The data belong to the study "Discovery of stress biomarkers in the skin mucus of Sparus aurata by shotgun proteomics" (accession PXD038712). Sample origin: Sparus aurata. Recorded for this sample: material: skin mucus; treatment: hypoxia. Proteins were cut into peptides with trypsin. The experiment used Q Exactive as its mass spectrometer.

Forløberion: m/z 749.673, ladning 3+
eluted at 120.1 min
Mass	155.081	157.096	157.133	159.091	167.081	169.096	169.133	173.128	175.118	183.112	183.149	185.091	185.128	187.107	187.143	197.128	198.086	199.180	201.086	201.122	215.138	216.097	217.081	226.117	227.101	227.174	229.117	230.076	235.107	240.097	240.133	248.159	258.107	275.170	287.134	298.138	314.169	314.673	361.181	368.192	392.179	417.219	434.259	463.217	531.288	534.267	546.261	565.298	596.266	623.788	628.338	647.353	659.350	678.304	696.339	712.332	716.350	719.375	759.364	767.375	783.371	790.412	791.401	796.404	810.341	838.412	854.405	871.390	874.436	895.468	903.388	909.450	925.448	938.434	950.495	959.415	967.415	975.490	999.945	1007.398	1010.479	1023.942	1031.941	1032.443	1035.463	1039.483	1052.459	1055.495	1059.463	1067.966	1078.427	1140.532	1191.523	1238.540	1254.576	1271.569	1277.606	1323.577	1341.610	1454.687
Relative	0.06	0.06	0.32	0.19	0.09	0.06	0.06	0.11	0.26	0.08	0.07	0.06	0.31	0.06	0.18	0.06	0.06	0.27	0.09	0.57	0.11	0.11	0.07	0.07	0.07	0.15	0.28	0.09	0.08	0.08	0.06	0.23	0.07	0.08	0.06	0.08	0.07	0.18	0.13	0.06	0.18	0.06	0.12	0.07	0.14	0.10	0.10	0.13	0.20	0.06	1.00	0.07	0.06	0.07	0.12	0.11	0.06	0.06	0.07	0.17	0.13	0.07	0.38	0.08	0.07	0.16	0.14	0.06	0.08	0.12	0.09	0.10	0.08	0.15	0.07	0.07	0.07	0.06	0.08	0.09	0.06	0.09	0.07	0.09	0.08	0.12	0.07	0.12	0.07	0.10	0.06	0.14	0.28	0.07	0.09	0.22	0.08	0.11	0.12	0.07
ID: LAEQAERYDDM[Oxidation]AAAMMSVTK (likely, 70%); alternatively LAEQAERYDDMAAAM[Oxidation]MSVTK (unlikely, 30%)
From protein: Tyrosine 3-monooxygenase/tryptophan 5-monooxygenase activation protein, beta polypeptide like (LOC115567184, A0A671V5M6)
Position in protein: 15-34
Species: Sparus aurata
Precursor neutral mass: 2245.997 Da
Labelled peaks (top candidate): a2 157.133, b2 185.128, y2 248.159, b3 314.169, y4 434.259, y5 565.298, b10^2 596.266, y6 696.339, y7 767.375, y8 838.412, y16-CH4SO^2 871.390, y16^2 903.388, y9 909.450, y17^2 967.415, y18-CH4SO^2 999.945, y18^2 1031.941, y18^2 isotope 1032.443, b9-NH3 1059.463, b10 1191.523